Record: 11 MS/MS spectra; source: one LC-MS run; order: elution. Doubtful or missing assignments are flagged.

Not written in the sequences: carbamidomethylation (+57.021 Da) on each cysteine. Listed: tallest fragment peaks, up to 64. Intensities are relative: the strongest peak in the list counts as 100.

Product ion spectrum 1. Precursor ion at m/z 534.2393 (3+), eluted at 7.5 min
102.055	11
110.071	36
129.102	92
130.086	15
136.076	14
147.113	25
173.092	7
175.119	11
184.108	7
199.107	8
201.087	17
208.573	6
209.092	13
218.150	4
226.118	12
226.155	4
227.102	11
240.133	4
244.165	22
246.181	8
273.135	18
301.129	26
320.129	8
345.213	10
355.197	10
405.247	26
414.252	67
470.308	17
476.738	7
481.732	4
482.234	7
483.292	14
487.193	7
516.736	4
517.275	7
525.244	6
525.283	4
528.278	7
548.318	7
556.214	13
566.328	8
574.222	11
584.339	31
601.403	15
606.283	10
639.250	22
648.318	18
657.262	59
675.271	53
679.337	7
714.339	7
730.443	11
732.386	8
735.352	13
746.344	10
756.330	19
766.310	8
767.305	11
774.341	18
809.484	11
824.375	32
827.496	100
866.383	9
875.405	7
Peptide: AKECM[Oxidation]AGTSGSEEVK selected as M+1
Certainty: 75%
Peak labels:
m/z 129.10: y1-H2O
m/z 147.11: y1
m/z 756.33: y14-NH3²⁺
m/z 648.32: y6
m/z 130.09: y1-NH3
m/z 735.35: y7
m/z 102.06: E immonium
m/z 246.18: y2
m/z 875.41: y9-H2O

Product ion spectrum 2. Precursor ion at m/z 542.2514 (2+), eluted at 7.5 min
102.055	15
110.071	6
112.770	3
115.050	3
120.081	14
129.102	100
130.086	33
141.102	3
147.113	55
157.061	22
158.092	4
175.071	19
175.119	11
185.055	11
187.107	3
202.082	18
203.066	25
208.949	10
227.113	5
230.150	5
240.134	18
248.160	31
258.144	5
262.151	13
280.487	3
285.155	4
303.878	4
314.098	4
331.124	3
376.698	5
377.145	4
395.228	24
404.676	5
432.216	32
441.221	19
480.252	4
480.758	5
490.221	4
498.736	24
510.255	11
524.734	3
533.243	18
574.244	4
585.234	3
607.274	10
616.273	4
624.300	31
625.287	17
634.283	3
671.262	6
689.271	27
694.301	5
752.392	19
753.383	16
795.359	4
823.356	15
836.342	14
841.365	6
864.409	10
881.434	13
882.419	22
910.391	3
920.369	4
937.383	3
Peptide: SN[Deamidated]EKNDFTK
Certainty: 75%
Alternatives: SNEKN[Deamidated]DFTK (20%)
Positional isomers that this scan does not fully resolve.
Taxon: Homo sapiens
Peak labels, taking the likeliest candidate:
m/z 129.10: y1-H2O
m/z 147.11: y1
m/z 130.09: y1-NH3
m/z 432.22: y7-H2O²⁺
m/z 248.16: y2
m/z 624.30: y5
m/z 689.27: b6
m/z 203.07: b2
m/z 395.23: y3
m/z 498.74: y8²⁺
m/z 175.07: a2
m/z 441.22: y7²⁺
m/z 752.39: y6
m/z 533.24: parent-H2O²⁺
m/z 240.13: internal-EK-H2O
m/z 102.06: E immonium
m/z 120.08: F immonium
m/z 836.34: b7
m/z 881.43: y7
m/z 510.26: y4
m/z 185.06: b2-H2O
m/z 607.27: y5-NH3
m/z 864.41: y7-NH3
m/z 671.26: b6-H2O
m/z 258.14: internal-EK
m/z 376.70: y6²⁺
m/z 230.15: y2-H2O
m/z 920.37: b8-NH3
m/z 314.10: b3-H2O
m/z 377.15: internal-NDF
m/z 490.22: y8-NH3²⁺
m/z 574.24: b5
m/z 937.38: b8

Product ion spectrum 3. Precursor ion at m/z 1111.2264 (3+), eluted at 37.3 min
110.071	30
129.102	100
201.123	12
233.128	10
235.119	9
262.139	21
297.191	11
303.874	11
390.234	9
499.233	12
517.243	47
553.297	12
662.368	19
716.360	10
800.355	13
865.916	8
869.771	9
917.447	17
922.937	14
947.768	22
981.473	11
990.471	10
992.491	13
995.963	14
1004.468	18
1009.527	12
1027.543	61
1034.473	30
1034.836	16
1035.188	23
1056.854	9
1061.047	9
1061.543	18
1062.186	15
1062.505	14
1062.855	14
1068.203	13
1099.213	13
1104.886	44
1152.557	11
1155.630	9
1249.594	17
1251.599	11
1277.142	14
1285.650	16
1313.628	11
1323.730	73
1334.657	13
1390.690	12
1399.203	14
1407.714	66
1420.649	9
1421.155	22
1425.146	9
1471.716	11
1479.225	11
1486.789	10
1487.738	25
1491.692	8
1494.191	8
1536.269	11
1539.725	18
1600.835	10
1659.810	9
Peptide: EVKCPFPSRPDNGFVNYPAKPTLYYKDK selected as M+1
Certainty: 99%
Matched intensity: 59%; Bond coverage: 13 of 27; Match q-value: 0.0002; Taxon: Homo sapiens; Order not shown by the fragments: E1-K3, P5-F6, P7-D11, N12-V15, P18-A19, P21-L23, D27-K28
Peak labels:
m/z 129.10: y1-H2O
m/z 1323.73: y11
m/z 1407.71: y24²⁺
m/z 1027.54: y8
m/z 517.24: b4
m/z 1104.89: parent-H2O³⁺
m/z 1487.74: y25²⁺
m/z 262.14: y2
m/z 662.37: y11²⁺
m/z 1004.47: b17²⁺
m/z 1285.65: y22²⁺
m/z 1399.20: y24-NH3²⁺
m/z 1277.14: y22-NH3²⁺
m/z 922.94: b16²⁺
m/z 995.96: b17-NH3²⁺
m/z 553.30: y4
m/z 201.12: a2
m/z 1009.53: y17²⁺
m/z 499.23: b4-H2O
m/z 1479.23: y25-NH3²⁺
m/z 1152.56: b20²⁺
m/z 1313.63: b11
m/z 297.19: internal-PAK
m/z 716.36: y5
m/z 1600.84: y13
m/z 1486.79: y12
m/z 1155.63: y9
m/z 390.23: y3
m/z 865.92: b15²⁺

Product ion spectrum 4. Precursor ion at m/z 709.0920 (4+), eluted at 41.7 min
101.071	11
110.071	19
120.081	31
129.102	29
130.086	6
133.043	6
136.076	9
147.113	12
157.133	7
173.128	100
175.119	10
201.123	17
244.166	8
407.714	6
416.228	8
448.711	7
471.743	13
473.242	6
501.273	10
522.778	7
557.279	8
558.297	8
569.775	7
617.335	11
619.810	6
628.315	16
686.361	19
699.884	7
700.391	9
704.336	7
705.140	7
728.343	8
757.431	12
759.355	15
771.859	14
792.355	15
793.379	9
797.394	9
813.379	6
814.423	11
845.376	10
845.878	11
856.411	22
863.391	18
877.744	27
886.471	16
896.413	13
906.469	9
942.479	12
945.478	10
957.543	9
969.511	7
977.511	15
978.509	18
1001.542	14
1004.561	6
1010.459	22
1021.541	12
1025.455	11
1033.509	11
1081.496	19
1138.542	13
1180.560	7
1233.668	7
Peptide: SIPLRGFDQQM[Oxidation]SSMVIEHMASHGTR selected as M+2
Certainty: 98%
Matched intensity: 48%; Bond coverage: 12 of 24; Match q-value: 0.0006; Taxon: Homo sapiens; Order not shown by the fragments: S1-I2, P3-D8, S13-V15, S21-T24
Peak labels:
m/z 173.13: a2
m/z 120.08: F immonium
m/z 877.74: y23³⁺
m/z 686.36: internal-PLRGFD
m/z 110.07: H immonium
m/z 201.12: b2
m/z 886.47: b8
m/z 628.32: y6
m/z 759.36: y7
m/z 771.86: y14²⁺
m/z 1138.54: y10
m/z 896.41: y8
m/z 845.88: y15²⁺ 13C
m/z 101.07: Q immonium
m/z 1025.46: y9
m/z 175.12: y1
m/z 845.38: y15²⁺
m/z 557.28: y5
m/z 728.34: y13²⁺
m/z 704.34: parent-NH3⁴⁺
m/z 448.71: y8²⁺
m/z 569.78: y10²⁺
m/z 473.24: internal-MVIE
m/z 813.38: y15-CH4SO²⁺

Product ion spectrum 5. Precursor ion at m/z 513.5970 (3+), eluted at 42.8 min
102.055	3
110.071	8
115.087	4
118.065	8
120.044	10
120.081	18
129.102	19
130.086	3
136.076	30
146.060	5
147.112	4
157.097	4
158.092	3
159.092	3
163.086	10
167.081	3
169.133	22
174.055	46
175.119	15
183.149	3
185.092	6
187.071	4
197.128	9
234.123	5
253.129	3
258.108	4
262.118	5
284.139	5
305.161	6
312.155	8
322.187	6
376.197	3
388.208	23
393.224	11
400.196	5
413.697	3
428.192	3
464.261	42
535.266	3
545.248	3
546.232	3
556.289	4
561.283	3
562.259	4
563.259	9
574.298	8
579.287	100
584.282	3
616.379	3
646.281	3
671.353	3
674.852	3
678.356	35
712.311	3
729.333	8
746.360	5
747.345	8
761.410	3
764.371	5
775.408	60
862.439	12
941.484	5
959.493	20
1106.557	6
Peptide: W[Trp->Kynurenin]KNFPSPVDAAFR
Certainty: 90%
Error: +0.9 ppm; Matched intensity: 70%; Bond coverage: 11 of 12; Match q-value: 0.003; Taxon: Homo sapiens; Order not shown by the fragments: K2-N3
Peak labels:
m/z 579.29: y5
m/z 775.41: y7
m/z 464.26: y4
m/z 678.36: y6
m/z 388.21: y7²⁺
m/z 169.13: internal-PV-CO
m/z 959.49: y9
m/z 120.08: F immonium
m/z 175.12: y1
m/z 862.44: y8
m/z 393.22: y3
m/z 163.09: a1
m/z 563.26: b4-NH3
m/z 197.13: internal-PV
m/z 747.35: b6-NH3
m/z 312.16: internal-PVD
m/z 185.09: internal-PS
m/z 305.16: y2-NH3
m/z 322.19: y2
m/z 1106.56: y10
m/z 262.12: internal-NF
m/z 234.12: internal-NF-CO
m/z 764.37: b6
m/z 941.48: y9-H2O
m/z 746.36: b6-H2O
m/z 157.10: internal-PS-CO
m/z 562.26: y5-NH3
m/z 258.11: internal-DAA
m/z 187.07: internal-DA
m/z 674.85: y12²⁺
m/z 158.09: y1-NH3
m/z 376.20: y3-NH3
m/z 561.28: y5-H2O
m/z 167.08: internal-PS-H2O
m/z 159.09: W immonium

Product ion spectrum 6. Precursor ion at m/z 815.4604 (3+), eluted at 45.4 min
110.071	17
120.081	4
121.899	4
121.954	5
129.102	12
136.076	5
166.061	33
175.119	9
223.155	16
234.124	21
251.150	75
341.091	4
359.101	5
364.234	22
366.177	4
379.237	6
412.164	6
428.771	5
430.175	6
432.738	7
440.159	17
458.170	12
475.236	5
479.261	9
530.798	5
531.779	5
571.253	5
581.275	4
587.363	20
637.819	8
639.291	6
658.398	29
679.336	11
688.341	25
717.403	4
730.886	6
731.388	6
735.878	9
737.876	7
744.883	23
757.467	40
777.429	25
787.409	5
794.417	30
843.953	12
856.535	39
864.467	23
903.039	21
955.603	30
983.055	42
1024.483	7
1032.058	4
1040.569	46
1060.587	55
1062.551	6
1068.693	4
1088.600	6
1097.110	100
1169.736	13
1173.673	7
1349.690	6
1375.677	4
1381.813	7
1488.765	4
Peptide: IHLDCPGRIPDTIVVVAGNKLR selected as M+1
Certainty: 99%
Matched intensity: 72%; Bond coverage: 15 of 21; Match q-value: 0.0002; Taxon: Homo sapiens; Order not shown by the fragments: P6-R8, P10-D11, G18-L21
Peak labels:
m/z 1097.11: y20²⁺
m/z 251.15: b2
m/z 1040.57: y19²⁺
m/z 983.06: y18²⁺
m/z 757.47: y7
m/z 856.54: y8
m/z 794.42: b14²⁺
m/z 955.60: y9
m/z 658.40: y6
m/z 688.34: b12²⁺
m/z 777.43: y21³⁺
m/z 744.88: b13²⁺
m/z 364.23: b3
m/z 903.04: y17²⁺
m/z 587.36: y5
m/z 110.07: H immonium
m/z 223.16: a2
m/z 1169.74: y11
m/z 843.95: b15²⁺
m/z 679.34: b12-H2O²⁺
m/z 175.12: y1
m/z 479.26: b4
m/z 735.88: b13-H2O²⁺
m/z 637.82: b11²⁺
m/z 1381.81: y13
m/z 379.24: y7²⁺
m/z 639.29: b5
m/z 1062.55: b9
m/z 1088.60: y20-NH3²⁺
m/z 428.77: y8²⁺
m/z 475.24: b8²⁺
m/z 531.78: b9²⁺
m/z 1375.68: b12
m/z 1032.06: y19-NH3²⁺
m/z 366.18: internal-HLD
m/z 1488.77: b13
m/z 1068.69: y10

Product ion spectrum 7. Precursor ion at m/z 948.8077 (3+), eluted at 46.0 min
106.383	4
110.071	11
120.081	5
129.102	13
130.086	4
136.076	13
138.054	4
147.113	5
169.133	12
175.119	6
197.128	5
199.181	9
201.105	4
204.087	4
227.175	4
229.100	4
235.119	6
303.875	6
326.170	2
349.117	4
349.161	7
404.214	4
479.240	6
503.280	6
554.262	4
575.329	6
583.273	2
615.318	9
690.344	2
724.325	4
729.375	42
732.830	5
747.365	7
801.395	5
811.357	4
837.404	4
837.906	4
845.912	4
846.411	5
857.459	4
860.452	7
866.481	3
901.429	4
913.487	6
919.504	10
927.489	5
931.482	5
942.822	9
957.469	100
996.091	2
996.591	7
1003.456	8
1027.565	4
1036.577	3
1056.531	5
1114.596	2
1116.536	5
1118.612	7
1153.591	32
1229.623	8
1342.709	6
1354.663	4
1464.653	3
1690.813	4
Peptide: LIPHNPNAGLSDLM[Oxidation]SNPVPMPEVQEK selected as M+1
Certainty: 99%
Matched intensity: 70%; Bond coverage: 15 of 25; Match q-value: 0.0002; Taxon: Homo sapiens; Order not shown by the fragments: P3-N5, P6-A8, G9-L10, S15-N16, P19-M20, P21-E22, Q24-E25
Peak labels:
m/z 957.47: y8
m/z 729.38: y6
m/z 1153.59: y10
m/z 129.10: y1-H2O
m/z 169.13: internal-PV-CO
m/z 110.07: H immonium
m/z 615.32: b12²⁺
m/z 199.18: a2
m/z 1229.62: b12
m/z 349.16: internal-PHN
m/z 1342.71: b13
m/z 479.24: y8²⁺
m/z 575.33: b5
m/z 503.28: y4
m/z 235.12: internal-PH
m/z 197.13: internal-PV
m/z 147.11: y1
m/z 846.41: b16²⁺ 13C
m/z 1056.53: y9
m/z 1027.57: b10
m/z 229.10: internal-PM
m/z 837.91: b16-NH3²⁺ 13C
m/z 1690.81: b16
m/z 404.21: y3
m/z 1354.66: y12
m/z 845.91: b16²⁺
m/z 857.46: b8
m/z 554.26: internal-PMPEV
m/z 130.09: y1-NH3
m/z 201.11: internal-PM-CO
m/z 227.18: b2
m/z 837.40: b16-NH3²⁺
m/z 349.12: internal-M[Oxidation]SN
m/z 326.17: internal-PEV
m/z 583.27: internal-PEVQE
m/z 1114.60: b11

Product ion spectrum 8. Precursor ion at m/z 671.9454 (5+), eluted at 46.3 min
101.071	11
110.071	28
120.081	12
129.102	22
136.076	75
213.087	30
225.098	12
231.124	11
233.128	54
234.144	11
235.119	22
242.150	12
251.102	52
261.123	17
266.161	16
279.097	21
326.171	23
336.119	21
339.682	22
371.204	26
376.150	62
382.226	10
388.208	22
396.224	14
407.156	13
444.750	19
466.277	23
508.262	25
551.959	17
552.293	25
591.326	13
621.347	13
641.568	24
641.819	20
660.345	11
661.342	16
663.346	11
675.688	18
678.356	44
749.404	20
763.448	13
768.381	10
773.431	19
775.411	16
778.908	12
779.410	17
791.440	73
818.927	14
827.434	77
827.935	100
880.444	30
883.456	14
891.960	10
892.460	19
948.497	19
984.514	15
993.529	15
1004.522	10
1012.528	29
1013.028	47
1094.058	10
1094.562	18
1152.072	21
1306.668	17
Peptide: unidentified

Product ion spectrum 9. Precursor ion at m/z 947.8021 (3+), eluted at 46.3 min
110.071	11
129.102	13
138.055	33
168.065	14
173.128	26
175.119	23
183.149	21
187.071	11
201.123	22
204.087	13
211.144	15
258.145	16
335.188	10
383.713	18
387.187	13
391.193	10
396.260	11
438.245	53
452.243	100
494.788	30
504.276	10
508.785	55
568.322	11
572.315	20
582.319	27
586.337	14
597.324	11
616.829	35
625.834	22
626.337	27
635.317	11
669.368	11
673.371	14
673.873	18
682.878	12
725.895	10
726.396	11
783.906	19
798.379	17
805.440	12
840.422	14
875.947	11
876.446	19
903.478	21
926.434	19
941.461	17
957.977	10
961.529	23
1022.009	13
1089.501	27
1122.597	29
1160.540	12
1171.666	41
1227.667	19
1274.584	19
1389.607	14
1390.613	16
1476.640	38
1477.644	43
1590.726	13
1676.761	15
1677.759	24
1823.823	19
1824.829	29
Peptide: KRSEAPPHIFSISDNAYQYMLTDR selected as M+2
Certainty: 99%
Matched intensity: 65%; Bond coverage: 18 of 23; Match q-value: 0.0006; Order not shown by the fragments: K1-A5, T22-D23
Peak labels:
m/z 452.24: b8²⁺
m/z 508.79: b9²⁺
m/z 1477.64: y12 13C
m/z 1476.64: y12
m/z 616.83: b11-H2O²⁺
m/z 1824.83: y15 13C
m/z 582.32: b10²⁺
m/z 1089.50: y8
m/z 626.34: b11²⁺ 13C
m/z 173.13: internal-SI-CO
m/z 1677.76: y14 13C
m/z 175.12: y1
m/z 201.12: internal-SI
m/z 625.83: b11²⁺
m/z 903.48: b8
m/z 572.32: b5
m/z 1274.58: y10
m/z 926.43: y7
m/z 1823.82: y15
m/z 876.45: b16²⁺ 13C
m/z 383.71: b7²⁺
m/z 673.87: b12-H2O²⁺ 13C
m/z 798.38: y6
m/z 941.46: parent-NH3³⁺
m/z 1390.61: y11 13C
m/z 1676.76: y14
m/z 1389.61: y11
m/z 673.37: b12-H2O²⁺
m/z 840.42: b15²⁺
m/z 1160.54: y9
m/z 110.07: H immonium
m/z 875.95: b16²⁺
m/z 635.32: y5
m/z 669.37: b6
m/z 726.40: b13²⁺ 13C
m/z 391.19: y3
m/z 504.28: y4
m/z 335.19: b6²⁺
m/z 725.90: b13²⁺

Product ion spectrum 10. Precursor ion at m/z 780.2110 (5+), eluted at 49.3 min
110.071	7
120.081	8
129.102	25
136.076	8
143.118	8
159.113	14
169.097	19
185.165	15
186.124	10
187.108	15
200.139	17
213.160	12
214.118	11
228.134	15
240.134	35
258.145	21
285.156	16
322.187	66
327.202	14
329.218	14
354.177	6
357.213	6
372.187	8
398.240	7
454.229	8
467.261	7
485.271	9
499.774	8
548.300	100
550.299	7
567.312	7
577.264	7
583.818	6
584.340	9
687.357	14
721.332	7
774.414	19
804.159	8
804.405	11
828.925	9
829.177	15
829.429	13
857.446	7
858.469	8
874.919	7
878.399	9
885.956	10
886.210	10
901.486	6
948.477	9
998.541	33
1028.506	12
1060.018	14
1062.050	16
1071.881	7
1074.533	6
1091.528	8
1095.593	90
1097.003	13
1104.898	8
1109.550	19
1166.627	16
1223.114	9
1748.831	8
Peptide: VSAVNIVGQGKPSFCTKPITCKDELAPPTLHLDFR selected as M+1
Certainty: 90%
Matched intensity: 70%; Bond coverage: 14 of 34; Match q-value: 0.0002; Taxon: Homo sapiens; Order not shown by the fragments: V1-S2, N5-I6, G8-K11, P12-K17, P18-L25, T29-L30, L32-D33, F34-R35
Peak labels:
m/z 548.30: y9²⁺
m/z 1095.59: y9
m/z 322.19: y2
m/z 240.13: b3-H2O
m/z 998.54: y8
m/z 258.15: b3
m/z 169.10: b2-H2O
m/z 200.14: internal-NI-CO
m/z 1166.63: y10
m/z 1062.05: y18²⁺
m/z 285.16: internal-AVN
m/z 185.17: internal-IV-CO
m/z 187.11: b2
m/z 228.13: internal-NI
m/z 159.11: a2
m/z 329.22: a4
m/z 327.20: internal-VNI
m/z 687.36: y5
m/z 213.16: internal-IV
m/z 214.12: internal-VN
m/z 186.12: internal-GK
m/z 584.34: b6
m/z 948.48: y24³⁺
m/z 454.23: b5-NH3
m/z 499.77: y8²⁺
m/z 1104.90: y29³⁺
m/z 120.08: F immonium
m/z 372.19: internal-SAVN
m/z 1071.88: y28³⁺
m/z 110.07: H immonium
m/z 550.30: y4
m/z 567.31: b6-NH3
m/z 721.33: internal-PSFCTK
m/z 398.24: internal-AVNI
m/z 583.82: y10²⁺
m/z 901.49: y7
m/z 357.21: b4

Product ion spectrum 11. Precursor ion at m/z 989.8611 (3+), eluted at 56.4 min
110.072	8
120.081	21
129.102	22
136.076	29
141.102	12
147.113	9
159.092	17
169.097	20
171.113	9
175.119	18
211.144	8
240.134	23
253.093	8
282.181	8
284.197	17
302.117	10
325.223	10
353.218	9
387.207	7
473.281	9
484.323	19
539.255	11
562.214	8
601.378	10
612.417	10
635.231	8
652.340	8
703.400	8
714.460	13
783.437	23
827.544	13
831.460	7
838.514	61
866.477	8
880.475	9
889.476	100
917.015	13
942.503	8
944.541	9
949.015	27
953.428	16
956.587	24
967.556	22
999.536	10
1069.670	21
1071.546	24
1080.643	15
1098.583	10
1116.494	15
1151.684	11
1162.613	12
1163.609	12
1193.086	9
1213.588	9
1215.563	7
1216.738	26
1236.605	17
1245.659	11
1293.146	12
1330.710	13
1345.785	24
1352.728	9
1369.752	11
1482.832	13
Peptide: APALGGSFAGLEPM[Oxidation]GLLW[Dioxidation]ALEPEKPLVR
Certainty: 85%
Error: +1.3 ppm; Matched intensity: 42%; Bond coverage: 15 of 27; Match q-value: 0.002; Order not shown by the fragments: A1-P2, G5-A9, G10-L11, P13-L16, P22-E23, P25-V27
Peak labels:
m/z 838.51: y7
m/z 949.02: y16²⁺
m/z 1071.55: b12
m/z 240.13: b3
m/z 967.56: y8
m/z 120.08: F immonium
m/z 169.10: b2
m/z 484.32: y4
m/z 175.12: y1
m/z 159.09: W immonium
m/z 284.20: internal-GLL
m/z 1080.64: y9
m/z 1482.83: y12
m/z 917.02: y16-CH4SO²⁺
m/z 141.10: a2
m/z 1369.75: y11
m/z 1151.68: y10
m/z 325.22: a4
m/z 612.42: y5
m/z 1098.58: y19²⁺
m/z 302.12: internal-PM[Oxidation]G
m/z 1352.73: y11-NH3
m/z 353.22: b4
m/z 942.50: b11
m/z 282.18: internal-PAL

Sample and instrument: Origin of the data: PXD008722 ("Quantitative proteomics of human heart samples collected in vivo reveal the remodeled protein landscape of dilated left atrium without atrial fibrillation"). This one is from Homo sapiens. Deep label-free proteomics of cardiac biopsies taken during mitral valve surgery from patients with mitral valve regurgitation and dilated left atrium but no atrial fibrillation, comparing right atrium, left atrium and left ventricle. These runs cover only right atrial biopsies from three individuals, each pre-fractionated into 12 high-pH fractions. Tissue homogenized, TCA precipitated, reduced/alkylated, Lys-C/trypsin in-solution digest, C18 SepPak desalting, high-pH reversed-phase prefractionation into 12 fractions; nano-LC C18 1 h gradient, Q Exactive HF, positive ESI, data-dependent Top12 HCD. Recorded for this sample: material: right atrium biopsy; clinical group: mitral valve regurgitation; fraction: 5. Enzyme used for proteolysis: trypsin. Peptides were fragmented with HCD.